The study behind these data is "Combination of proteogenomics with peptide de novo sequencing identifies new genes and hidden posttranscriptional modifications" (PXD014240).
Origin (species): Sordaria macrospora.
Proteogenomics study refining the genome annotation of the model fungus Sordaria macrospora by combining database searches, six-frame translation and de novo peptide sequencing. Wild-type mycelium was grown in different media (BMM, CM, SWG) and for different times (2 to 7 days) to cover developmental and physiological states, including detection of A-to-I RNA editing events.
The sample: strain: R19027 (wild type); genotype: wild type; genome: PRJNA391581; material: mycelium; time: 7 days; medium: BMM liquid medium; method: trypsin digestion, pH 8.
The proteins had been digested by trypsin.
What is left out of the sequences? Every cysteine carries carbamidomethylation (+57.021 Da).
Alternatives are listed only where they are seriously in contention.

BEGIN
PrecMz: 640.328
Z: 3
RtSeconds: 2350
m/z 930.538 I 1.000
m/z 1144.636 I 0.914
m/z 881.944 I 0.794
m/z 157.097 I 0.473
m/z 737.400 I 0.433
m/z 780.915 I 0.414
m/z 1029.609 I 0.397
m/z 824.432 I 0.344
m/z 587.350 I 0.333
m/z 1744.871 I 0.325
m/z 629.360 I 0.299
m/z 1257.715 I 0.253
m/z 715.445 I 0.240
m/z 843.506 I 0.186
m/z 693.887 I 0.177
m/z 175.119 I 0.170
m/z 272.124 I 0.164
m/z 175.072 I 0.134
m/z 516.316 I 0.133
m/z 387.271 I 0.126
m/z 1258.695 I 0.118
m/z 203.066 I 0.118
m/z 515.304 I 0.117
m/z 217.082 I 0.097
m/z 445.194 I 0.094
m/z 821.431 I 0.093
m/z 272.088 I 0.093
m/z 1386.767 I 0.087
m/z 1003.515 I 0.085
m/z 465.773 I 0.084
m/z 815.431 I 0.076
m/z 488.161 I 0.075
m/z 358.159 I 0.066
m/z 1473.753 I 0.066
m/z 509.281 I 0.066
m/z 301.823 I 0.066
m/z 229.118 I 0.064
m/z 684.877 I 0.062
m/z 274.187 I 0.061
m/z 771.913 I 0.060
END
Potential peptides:
1. GVDSSSELDVSQKAELVR (99%)
Intensity explained: 93%
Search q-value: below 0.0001
Measured neutral mass: 1917.962 Da
Stretches of unproven order: G1-V2
Peak identities:
175.119: y1+
274.187: y2+
387.271: y3+
516.316: y4+
587.350: y5+
715.445: y6+
843.506: y7+
930.538: y8+
465.773: y8++
1029.609: y9+
515.304: y9++
1144.636: y10+
1257.715: y11+
629.360: y11++
1386.767: y12+
693.887: y12++
737.400: y13++
780.915: y14++
824.432: y15++
881.944: y16++
157.097: b2+
272.124: b3+
1744.871: b17+
684.877: y12-H2O++
771.913: y14-H2O++
815.431: y15-H2O++
175.072: int(SS)
203.066: int(DS)
217.082: int(SE)
229.118: int(LD)
358.159: int(ELD)
445.194: int(SELD)